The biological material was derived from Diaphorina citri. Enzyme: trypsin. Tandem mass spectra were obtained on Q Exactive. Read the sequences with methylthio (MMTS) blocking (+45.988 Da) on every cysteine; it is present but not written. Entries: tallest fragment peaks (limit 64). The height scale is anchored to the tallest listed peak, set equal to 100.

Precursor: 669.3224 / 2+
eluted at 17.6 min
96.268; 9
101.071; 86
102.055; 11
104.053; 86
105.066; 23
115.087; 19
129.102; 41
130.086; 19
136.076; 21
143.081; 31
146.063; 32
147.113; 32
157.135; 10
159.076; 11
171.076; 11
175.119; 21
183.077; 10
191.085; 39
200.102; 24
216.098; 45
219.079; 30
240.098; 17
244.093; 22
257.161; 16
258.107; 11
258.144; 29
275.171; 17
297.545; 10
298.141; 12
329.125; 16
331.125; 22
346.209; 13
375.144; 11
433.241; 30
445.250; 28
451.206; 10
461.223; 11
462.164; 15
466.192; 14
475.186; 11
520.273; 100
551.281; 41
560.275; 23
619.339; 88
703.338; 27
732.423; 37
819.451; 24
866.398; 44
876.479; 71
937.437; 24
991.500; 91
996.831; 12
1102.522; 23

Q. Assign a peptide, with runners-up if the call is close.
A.
#1 MSQDGSIVSSAQK | 0.99

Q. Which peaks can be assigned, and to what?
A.
101.071,Q immonium
104.053,M immonium
129.102,y1-H2O
130.086,y1-NH3
147.113,y1
159.076,SA internal
191.085,a2
200.102,AQ internal
216.098,SQ internal
219.079,b2
244.093,QD internal
257.161,y2-H2O
258.144,y2-NH3
275.171,y2
329.125,b3-H2O
331.125,SQD internal
346.209,y3
433.241,y4
462.164,b4
520.273,y5
551.281,y11-H2O++
619.339,y6
732.423,y7
819.451,y8
876.479,y9
991.500,y10
1102.522,y11-NH3

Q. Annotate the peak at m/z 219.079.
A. The signal at m/z 219.079 corresponds to b2, namely the first 2 residues (MS), charge 1+.

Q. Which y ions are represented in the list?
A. y1, y2, y3, y4, y5, y6, y7, y8, y9 and y10.

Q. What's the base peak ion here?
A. You are looking at y5 at m/z 520.273, which corresponds to the last 5 residues (SSAQK), charge 1+.

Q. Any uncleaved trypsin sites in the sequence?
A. None present.